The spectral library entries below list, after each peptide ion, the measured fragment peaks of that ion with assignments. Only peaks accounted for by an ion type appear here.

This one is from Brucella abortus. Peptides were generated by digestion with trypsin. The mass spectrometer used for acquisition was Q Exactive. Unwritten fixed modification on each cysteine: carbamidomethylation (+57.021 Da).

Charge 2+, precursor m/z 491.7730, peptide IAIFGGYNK
120.081	63	F immonium
129.103	29	y1-18
147.113	7	y1
157.134	56	a2
185.129	91	b2
244.129	7	y2-17
261.157	48	y2
262.120	8	internal FGG
278.115	7	internal YN
424.220	7	y3
481.241	8	y4
538.263	74	y5
685.332	100	y6
798.417	49	y7
869.457	40	y8
P(correct): 0.99

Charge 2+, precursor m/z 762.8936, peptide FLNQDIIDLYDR
120.081	95	F immonium
175.119	39	y1
201.124	100	internal DI-28
229.118	32	internal DI
233.165	87	a2
243.109	23	internal NQ
261.161	30	b2
453.210	13	y3
548.283	23	y4-18
566.295	48	y4
681.323	55	y5
794.406	94	y6
907.500	85	y7
1022.515	76	y8
1133.545	21	y9-17
1150.575	34	y9
1247.589	13	y10-17
1264.616	70	y10
P(correct): 0.99

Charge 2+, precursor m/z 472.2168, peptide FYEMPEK
120.081	100	F immonium
129.103	8	y1-18
130.087	6	y1-17
136.076	63	Y immonium
147.113	14	y1
199.107	4	internal PE-28
227.103	19	internal PE
258.146	2	y2-18
276.157	4	y2
283.144	41	a2
293.112	4	internal YE
311.140	7	b2
355.195	8	y3-18
373.209	71	y3
440.181	2	b3
463.703	2	prec-17^2
504.251	19	y4
615.284	13	y5-18
633.290	17	y5
796.355	19	y6
P(correct): 0.99

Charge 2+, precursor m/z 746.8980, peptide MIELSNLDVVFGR
175.119	4	y1
215.139	12	internal IE-28
217.138	100	a2
232.141	10	y2
243.134	13	internal IE
245.132	39	b2
374.176	31	b3
379.208	14	y3
478.282	16	y4
577.346	27	y5
692.374	29	y6
805.456	17	y7
919.501	29	y8
1006.536	83	y9
1119.616	47	y10
1230.639	5	y11-18
1248.660	53	y11
1361.734	4	y12
P(correct): 0.99